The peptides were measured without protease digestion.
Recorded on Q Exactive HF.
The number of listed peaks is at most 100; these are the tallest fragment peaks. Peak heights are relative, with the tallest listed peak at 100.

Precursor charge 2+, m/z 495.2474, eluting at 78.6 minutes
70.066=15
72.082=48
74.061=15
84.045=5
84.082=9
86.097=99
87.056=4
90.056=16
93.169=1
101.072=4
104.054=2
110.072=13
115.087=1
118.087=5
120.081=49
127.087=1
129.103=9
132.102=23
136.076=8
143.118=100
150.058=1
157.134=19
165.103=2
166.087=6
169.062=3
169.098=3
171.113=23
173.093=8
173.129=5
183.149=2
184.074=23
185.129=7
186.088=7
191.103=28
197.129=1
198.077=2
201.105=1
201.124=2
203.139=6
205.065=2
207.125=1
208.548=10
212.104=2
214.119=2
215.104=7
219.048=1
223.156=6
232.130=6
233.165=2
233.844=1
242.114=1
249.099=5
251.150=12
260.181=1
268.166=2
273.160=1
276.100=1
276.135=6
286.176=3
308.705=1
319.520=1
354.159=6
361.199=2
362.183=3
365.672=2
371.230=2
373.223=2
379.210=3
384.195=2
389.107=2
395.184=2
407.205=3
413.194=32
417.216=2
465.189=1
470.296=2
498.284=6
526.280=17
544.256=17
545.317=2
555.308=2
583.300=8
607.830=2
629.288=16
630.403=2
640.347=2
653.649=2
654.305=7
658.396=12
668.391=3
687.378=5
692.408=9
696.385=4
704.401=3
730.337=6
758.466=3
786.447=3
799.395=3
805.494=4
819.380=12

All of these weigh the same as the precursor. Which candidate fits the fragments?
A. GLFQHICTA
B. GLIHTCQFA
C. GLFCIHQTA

A
The b and y ions that match come to 8 for A, 3 for B and 5 for C.

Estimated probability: 0.99
Fragment annotation: y1 at 90.056, y2 at 191.103, y5 at 544.256, y7 at 819.380, b2 at 171.113, b5 at 583.300, b6 at 696.385, b7 at 799.395, y2-H2O at 173.093, y3-H2O at 276.100, y6-H2O at 654.305, a2 at 143.118, a5 at 555.308, a6 at 668.391, int(CT) at 205.065, int(HI-CO) at 223.156, int(HI) at 251.150, int(FQ) at 276.135, int(HIC) at 354.159, int(QHI) at 379.210, int(FQH) at 413.194, int(LFQH) at 526.280, immonium T at 74.061, immonium Q-NH3 at 84.045, immonium L/I at 86.097, immonium Q at 101.072, immonium H at 110.072, immonium F at 120.081